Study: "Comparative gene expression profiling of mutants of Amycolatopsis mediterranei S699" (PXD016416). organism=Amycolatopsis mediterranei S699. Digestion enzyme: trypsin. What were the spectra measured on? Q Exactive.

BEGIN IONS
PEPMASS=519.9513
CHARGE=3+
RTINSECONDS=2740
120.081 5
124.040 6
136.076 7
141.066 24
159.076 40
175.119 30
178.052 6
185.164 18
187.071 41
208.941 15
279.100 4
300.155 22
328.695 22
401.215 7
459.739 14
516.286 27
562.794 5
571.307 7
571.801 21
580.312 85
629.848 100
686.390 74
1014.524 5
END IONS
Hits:
1. GELVQLFDRVPER (high, 99%)
PTMs: none
Elemental formula: C69H112N20O21
Calculated monoisotopic mass: 1556.8311 Da
Error: +0.6 ppm
Backbone bonds with an ion: 8 of 12
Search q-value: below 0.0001
Protein: Oxygenase subunit protein (RAM_26830, A0A9R0UAK2)
Protein's organism: Amycolatopsis mediterranei
Fragment annotation: 120.081 -> immonium F, 159.076 -> a_2, 175.119 -> y_1, 187.071 -> b_2, 300.155 -> b_3, 328.695 -> y_5(2+), 401.215 -> y_3, 459.739 -> y_7(2+), 516.286 -> y_8(2+), 571.307 -> y_9-H2O(2+), 571.801 -> y_9-NH3(2+), 580.312 -> y_9(2+), 629.848 -> y_10(2+), 686.390 -> y_11(2+)